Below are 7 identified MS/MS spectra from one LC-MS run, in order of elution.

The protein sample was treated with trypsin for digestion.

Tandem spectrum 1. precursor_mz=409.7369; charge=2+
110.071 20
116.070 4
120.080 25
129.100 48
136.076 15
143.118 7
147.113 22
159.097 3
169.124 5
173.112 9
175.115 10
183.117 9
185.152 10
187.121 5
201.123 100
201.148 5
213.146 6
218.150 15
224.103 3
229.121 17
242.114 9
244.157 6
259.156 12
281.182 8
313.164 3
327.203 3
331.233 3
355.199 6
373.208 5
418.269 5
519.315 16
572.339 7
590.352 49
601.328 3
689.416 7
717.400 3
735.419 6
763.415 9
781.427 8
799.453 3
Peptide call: DLATSIAK (prob. 90%)
Interpreted peaks:
y1: 147.113
a2: 201.123
y2: 218.150
b2: 229.121
y3: 331.233
LATS internal: 373.208
y4: 418.269
y5: 519.315
y6-H2O: 572.339
y6: 590.352
b6: 601.328

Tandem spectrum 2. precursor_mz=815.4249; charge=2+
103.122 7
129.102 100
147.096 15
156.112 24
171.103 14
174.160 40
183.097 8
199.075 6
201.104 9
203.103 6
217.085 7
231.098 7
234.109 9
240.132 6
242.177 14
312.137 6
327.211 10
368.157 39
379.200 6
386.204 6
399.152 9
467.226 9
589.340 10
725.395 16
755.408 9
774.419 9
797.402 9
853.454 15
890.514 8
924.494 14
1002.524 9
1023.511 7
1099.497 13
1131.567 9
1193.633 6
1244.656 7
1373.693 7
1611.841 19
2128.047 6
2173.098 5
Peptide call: QKELEEVANPIMTK (prob. 90%)
Interpreted peaks:
y1-H2O: 129.102
b2-NH3: 240.132
y3: 379.200
b3: 386.204
y5: 589.340
y7: 774.419
y9: 1002.524
b9-H2O: 1023.511
y10: 1131.567
y11: 1244.656
y12: 1373.693

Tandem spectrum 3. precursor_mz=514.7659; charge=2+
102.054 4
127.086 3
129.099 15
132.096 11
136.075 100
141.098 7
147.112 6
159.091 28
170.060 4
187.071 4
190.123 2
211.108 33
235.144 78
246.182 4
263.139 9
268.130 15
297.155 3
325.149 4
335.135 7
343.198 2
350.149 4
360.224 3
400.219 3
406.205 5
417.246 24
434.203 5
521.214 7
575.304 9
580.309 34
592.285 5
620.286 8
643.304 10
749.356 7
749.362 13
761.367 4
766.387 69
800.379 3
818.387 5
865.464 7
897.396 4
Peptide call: YVWYGNVK (prob. 99%)
Interpreted peaks:
imm Y: 136.075
y1: 147.112
imm W: 159.091
a2: 235.144
y2: 246.182
b2: 263.139
YGN internal: 335.135
y3-NH3: 343.198
WY internal: 350.149
y3: 360.224
y4-NH3: 400.219
y4: 417.246
YGNV internal: 434.203
WYGN internal: 521.214
y5: 580.309
y6-NH3: 749.362
y6: 766.387
y7: 865.464

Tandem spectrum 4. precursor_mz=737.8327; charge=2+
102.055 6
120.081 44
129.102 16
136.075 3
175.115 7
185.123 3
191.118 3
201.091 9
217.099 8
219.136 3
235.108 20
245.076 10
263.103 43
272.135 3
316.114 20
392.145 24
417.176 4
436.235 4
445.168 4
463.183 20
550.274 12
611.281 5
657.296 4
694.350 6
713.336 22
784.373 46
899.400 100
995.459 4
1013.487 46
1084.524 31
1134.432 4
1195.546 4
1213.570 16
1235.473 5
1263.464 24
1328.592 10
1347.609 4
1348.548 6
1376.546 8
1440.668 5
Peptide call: FDEAIDAYNFNR (prob. 99%)
Interpreted peaks:
imm E: 102.055
imm F: 120.081
imm Y: 136.075
a2: 235.108
DE internal: 245.076
b2: 263.103
y2-NH3: 272.135
DEA internal: 316.114
b3: 392.145
y3: 436.235
b4-H2O: 445.168
b4: 463.183
y4: 550.274
y5: 713.336
y6: 784.373
y7: 899.400
y8-NH3: 995.459
y10-NH3: 1195.546

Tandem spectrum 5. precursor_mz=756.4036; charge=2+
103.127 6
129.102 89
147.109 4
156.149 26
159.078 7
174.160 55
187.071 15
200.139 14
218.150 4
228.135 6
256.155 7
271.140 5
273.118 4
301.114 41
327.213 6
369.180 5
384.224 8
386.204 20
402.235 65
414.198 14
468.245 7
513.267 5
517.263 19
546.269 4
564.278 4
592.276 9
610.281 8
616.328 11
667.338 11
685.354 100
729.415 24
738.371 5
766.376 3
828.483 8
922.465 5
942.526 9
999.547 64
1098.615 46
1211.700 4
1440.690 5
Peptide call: GENIVGNVLVDPSAK (prob. 99%)
Interpreted peaks:
y1-H2O: 129.102
a2: 159.078
b2: 187.071
y2-H2O: 200.139
y2: 218.150
NI internal: 228.135
VGN internal: 271.140
a3: 273.118
b3: 301.114
y4-H2O: 384.224
a4: 386.204
y4: 402.235
b4: 414.198
b5: 513.267
y5: 517.263
y6: 616.328
y7: 729.415
b8-NH3: 766.376
y8: 828.483
y9: 942.526
y10: 999.547
y11: 1098.615
y12: 1211.700

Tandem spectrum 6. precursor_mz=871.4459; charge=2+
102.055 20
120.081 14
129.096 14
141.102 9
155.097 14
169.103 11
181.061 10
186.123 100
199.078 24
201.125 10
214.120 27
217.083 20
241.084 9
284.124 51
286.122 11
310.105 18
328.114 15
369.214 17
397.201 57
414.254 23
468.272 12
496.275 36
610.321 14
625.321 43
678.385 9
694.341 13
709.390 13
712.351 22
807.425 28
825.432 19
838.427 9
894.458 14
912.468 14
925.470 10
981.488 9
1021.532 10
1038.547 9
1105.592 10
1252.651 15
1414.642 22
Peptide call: GFGEVFANIEYTPIGK (prob. 90%)
Interpreted peaks:
imm E: 102.055
imm F: 120.081
y2-H2O: 186.123
y6: 678.385
y7: 807.425
y10: 1105.592
y11: 1252.651

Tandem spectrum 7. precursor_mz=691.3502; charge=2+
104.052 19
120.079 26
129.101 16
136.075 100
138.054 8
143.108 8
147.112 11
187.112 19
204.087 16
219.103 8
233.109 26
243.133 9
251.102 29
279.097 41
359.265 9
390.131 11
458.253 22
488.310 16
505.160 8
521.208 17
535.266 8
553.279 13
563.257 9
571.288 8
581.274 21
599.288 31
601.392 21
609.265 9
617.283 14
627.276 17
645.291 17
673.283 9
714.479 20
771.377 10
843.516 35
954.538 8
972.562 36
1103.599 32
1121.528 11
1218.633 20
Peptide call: YDMEEIIEVLK (prob. 99%)
Interpreted peaks:
imm M: 104.052
y1-H2O: 129.101
imm Y: 136.075
y1: 147.112
EI internal: 243.133
a2: 251.102
b2: 279.097
y3: 359.265
MEE internal: 390.131
y4: 488.310
DMEE internal: 505.160
y5: 601.392
y6: 714.479
y7: 843.516
y8-H2O: 954.538
y8: 972.562
y9: 1103.599
y10: 1218.633